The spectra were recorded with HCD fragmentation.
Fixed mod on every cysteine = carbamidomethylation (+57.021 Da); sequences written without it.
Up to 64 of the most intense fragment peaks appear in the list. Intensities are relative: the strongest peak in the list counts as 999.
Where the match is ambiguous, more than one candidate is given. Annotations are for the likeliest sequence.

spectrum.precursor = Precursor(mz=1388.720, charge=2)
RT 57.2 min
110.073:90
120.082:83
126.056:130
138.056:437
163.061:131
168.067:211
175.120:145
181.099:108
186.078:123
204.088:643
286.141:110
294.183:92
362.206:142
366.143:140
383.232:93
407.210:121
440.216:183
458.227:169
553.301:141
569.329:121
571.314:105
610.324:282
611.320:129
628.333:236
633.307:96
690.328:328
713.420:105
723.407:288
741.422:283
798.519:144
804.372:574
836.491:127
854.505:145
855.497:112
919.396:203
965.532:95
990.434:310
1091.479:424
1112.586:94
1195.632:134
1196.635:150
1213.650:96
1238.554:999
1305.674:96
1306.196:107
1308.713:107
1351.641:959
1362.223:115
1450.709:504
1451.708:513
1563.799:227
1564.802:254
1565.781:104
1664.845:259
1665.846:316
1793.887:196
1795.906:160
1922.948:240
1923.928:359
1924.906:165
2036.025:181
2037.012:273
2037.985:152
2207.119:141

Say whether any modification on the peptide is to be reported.
No, nothing to report.

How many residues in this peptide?
Its length is 26 residues.

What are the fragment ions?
{"y1": 175.12, "y3": 407.21, "y5": 633.31, "y6": 690.33, "y7": 804.37, "y8": 919.40, "y9": 990.43, "y10": 1091.48, "y11": 1238.55, "y12": 1351.64, "y13": 1450.71, "y14": 1563.80, "y15": 1664.85, "y16": 1793.89, "y17": 1922.95, "y18": 2036.03, "b5": 458.23, "b6": 571.31, "b7": 628.33, "b8": 741.42, "b9": 854.51, "b11": 1112.59, "b12": 1213.65, "b5-18": 440.22, "b6-18": 553.30, "b7-18": 610.32, "b8-18": 723.41, "b9-18": 836.49, "b10-18": 965.53, "b12-18": 1195.63, "b13-18": 1308.71, "a8": 713.42, "int(IGD)": 286.14, "F immonium": 120.08, "b12-18+i": 1196.64, "y13+i": 1451.71, "y14+i": 1564.80, "y15+i": 1665.85, "y18+i": 2037.01}

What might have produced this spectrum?
1) TAIGDLGLLEETLVIFTADNGPETMR (almost certain)

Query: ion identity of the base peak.
mz=1238.554; ion=y11; description=the last 11 residues (FTADNGPETMR), charge 1+

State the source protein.
Arylsulfatase A (ARSA, P15289), residues 263 to 288.